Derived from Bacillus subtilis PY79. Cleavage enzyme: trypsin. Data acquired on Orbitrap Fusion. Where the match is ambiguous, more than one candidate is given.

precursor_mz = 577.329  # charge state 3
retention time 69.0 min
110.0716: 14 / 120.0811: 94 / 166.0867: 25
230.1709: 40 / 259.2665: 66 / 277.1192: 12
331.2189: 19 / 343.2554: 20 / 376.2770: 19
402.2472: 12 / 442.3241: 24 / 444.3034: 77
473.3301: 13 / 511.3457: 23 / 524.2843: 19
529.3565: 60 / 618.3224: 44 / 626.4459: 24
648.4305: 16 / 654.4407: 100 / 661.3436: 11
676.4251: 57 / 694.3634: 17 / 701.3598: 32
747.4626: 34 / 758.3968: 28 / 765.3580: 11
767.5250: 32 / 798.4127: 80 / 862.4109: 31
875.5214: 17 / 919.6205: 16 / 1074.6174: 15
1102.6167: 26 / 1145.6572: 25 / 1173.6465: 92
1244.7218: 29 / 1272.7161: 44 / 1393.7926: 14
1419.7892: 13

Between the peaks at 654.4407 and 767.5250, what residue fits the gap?
Observed 113.0843, residue mass 113.0841, matched to leucine or isoleucine (L/I).

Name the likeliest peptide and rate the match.
[TMT6plex]-TLPLLTPM[Oxidation]SEVAGR
Probability: 0.99

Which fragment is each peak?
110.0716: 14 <n/a> / 120.0811: 94 <n/a> / 166.0867: 25 <n/a>
230.1709: 40 <intact tag> / 259.2665: 66 <n/a> / 277.1192: 12 <n/a>
331.2189: 19 <b1> / 343.2554: 20 <n/a> / 376.2770: 19 <n/a>
402.2472: 12 <y4> / 442.3241: 24 <n/a> / 444.3034: 77 <b2>
473.3301: 13 <n/a> / 511.3457: 23 <n/a> / 524.2843: 19 <n/a>
529.3565: 60 <n/a> / 618.3224: 44 <y6> / 626.4459: 24 <a4>
648.4305: 16 <n/a> / 654.4407: 100 <b4> / 661.3436: 11 <n/a>
676.4251: 57 <n/a> / 694.3634: 17 <n/a> / 701.3598: 32 <y7-CH4SO>
747.4626: 34 <n/a> / 758.3968: 28 <n/a> / 765.3580: 11 <y7>
767.5250: 32 <b5> / 798.4127: 80 <y8-CH4SO> / 862.4109: 31 <y8>
875.5214: 17 <n/a> / 919.6205: 16 <n/a> / 1074.6174: 15 <n/a>
1102.6167: 26 <n/a> / 1145.6572: 25 <n/a> / 1173.6465: 92 <n/a>
1244.7218: 29 <n/a> / 1272.7161: 44 <n/a> / 1393.7926: 14 <n/a>
1419.7892: 13 <n/a>
Likely interfering peptide: [TMT6plex]-LVSFAQQNM[Oxidation]GGGQF/3 at m/z 576.96, with y1 166.09, b2 442.32, b3 529.36, b4 676.43, b5 747.46, b6 875.52